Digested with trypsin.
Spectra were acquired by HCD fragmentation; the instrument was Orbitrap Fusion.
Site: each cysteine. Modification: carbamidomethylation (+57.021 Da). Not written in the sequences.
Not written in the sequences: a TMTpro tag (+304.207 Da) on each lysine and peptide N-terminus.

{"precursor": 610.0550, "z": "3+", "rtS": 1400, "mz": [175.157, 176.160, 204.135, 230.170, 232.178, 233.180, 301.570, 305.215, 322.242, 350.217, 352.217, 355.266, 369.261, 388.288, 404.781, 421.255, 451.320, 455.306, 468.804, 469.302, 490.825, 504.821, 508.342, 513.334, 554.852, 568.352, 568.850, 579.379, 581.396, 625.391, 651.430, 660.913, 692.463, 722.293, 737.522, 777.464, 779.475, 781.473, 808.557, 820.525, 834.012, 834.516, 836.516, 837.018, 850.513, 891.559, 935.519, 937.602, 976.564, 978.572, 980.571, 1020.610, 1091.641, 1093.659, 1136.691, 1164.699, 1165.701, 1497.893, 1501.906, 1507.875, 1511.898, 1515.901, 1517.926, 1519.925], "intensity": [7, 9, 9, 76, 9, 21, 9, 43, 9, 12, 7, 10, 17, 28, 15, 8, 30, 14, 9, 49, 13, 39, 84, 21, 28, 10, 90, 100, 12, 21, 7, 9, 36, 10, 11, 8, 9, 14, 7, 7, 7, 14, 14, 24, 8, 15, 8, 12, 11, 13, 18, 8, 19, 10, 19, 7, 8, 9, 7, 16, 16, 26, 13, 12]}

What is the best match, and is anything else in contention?
KAEAQIAGK, probability 0.99

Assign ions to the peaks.
305.215 tag ion; 369.261 b_1(2+); 404.781 b_2(2+); 451.320 y_1; 469.302 b_3(2+); 504.821 b_4(2+); 508.342 y_2; 568.850 b_5(2+); 579.379 y_3; 625.391 b_6(2+); 660.913 b_7(2+); 692.463 y_4; 737.522 b_1; 808.557 b_2; 820.525 y_5; 891.559 y_6; 937.602 b_3; 1020.610 y_7; 1091.641 y_8; 1136.691 b_5

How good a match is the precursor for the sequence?
The error is +1.7 ppm, given a calculated m/z of 610.0539.